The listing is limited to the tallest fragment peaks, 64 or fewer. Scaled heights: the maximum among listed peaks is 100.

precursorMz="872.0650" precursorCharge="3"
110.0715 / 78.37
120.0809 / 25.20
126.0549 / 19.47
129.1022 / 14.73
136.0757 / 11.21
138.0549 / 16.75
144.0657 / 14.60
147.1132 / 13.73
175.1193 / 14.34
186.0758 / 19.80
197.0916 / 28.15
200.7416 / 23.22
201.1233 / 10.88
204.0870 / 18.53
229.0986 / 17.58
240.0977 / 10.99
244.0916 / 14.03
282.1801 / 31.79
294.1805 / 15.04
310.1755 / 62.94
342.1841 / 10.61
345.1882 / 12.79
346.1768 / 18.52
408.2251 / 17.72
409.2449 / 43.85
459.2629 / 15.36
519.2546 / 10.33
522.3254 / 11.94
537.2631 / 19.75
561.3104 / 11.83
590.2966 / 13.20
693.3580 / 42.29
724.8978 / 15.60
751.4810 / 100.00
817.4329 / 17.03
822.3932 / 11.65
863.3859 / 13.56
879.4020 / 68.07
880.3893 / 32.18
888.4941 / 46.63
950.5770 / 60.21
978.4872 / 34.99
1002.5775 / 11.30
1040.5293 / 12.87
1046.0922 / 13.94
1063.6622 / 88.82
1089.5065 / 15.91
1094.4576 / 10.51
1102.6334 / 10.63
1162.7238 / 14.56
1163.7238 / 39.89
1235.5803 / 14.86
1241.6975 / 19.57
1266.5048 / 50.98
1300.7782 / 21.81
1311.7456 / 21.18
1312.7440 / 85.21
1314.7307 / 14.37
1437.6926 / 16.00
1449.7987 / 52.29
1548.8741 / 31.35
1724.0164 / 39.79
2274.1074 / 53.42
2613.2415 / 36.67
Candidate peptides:
  TPFIMGSEC[Carbamidomethyl]AGDIEQVGEGVENFK (almost certain, 99%)
Modified residues: carbamidomethylation on C9
Molecular formula: C112H172N28O40S2
Calculated monoisotopic mass: 2613.1727 Da
Precursor error: +0.2 ppm
Species: Apis mellifera
Order taken from the database: T1-F3, G6-E8, C9-A10, G11-D12, E14-Q15, V16-G17, G19-V20
Matched peaks: 120.08 [imm F], 129.10 [y1-H2O+], 147.11 [y1+], 294.18 [y2+], 346.18 [b3+], 408.23 [y3+], 459.26 [b4+], 519.25 [y4-H2O+], 537.26 [y4+], 590.30 [b5+], 693.36 [y6+], 822.39 [y7+], 863.39 [b8+], 978.49 [y9+], 1089.51 [y10-NH3+], 1094.46 [b10+], 1235.58 [y11+], 1266.50 [b12+]

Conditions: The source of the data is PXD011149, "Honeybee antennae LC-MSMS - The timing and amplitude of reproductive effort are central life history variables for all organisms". The biological source of the sample is Apis mellifera. The digesting enzyme was trypsin. MS/MS acquired on Q Exactive.